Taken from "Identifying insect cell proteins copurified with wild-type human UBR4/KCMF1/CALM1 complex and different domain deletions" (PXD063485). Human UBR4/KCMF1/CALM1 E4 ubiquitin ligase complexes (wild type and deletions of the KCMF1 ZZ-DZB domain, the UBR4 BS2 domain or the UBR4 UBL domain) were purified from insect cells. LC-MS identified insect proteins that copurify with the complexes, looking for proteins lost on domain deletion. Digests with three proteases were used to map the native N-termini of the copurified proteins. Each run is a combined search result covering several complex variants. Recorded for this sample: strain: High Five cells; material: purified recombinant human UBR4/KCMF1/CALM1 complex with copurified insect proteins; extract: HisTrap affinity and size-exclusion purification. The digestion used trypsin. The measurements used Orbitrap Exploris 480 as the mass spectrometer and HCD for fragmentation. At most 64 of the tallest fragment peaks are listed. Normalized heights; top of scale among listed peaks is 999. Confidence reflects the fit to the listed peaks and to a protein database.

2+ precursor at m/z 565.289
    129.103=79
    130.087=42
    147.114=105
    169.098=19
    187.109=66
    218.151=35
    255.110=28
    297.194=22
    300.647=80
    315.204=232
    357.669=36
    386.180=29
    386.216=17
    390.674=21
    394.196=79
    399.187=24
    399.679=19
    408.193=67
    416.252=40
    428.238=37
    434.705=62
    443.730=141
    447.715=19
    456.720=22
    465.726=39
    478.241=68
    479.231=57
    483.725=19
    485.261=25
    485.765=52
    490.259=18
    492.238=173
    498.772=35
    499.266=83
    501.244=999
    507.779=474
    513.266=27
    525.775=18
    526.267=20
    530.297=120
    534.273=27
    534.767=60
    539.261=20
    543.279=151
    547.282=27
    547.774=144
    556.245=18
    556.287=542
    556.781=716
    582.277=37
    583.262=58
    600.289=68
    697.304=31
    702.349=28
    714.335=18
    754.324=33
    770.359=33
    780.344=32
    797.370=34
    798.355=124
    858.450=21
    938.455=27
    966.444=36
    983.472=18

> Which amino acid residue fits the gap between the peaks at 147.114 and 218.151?
The interval measures 71.037 and matches alanine (A), residue mass 71.037.

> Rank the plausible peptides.
DRRGDNTPAK (0.99)

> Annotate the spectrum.
147.114 y_1, 218.151 y_2, 315.204 y_3, 416.252 y_4, 530.297 y_5, 702.349 y_7, 858.450 y_8, 507.779 y_9++, 428.238 b_3, 485.261 b_4, 600.289 b_5, 300.647 b_5++, 714.335 b_6, 357.669 b_6++, 408.193 b_7++, 456.720 b_8++, 983.472 b_9, 492.238 b_9++, 129.103 y_1-H2O, 130.087 y_1-NH3, 297.194 y_3-H2O, 513.266 y_5-NH3, 498.772 y_9-H2O++, 499.266 y_9-NH3++, 255.110 b_2-NH3, 582.277 b_5-H2O, 583.262 b_5-NH3, 697.304 b_6-NH3, 797.370 b_7-H2O, 798.355 b_7-NH3, 399.187 b_7-H2O++, 399.679 b_7-NH3++, 447.715 b_8-H2O++, 966.444 b_9-NH3, 483.725 b_9-NH3++, 556.287 prec-H2O++, 556.781 prec-NH3++, 169.098 internal-PA

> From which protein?
Uncharacterized protein LOC113496765 (LOC113496765, A0A7E5VU75), residues 855 to 864; number of other genes with the same peptide: 1.

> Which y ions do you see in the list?
y1, y2, y3, y4, y5, y7, y8 and y9.

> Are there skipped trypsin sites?
The peptide has 2, after R2 and R3.

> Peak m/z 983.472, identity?
Identity of m/z 983.472: b_9 - the first 9 residues (DRRGDNTPA), charge 1+.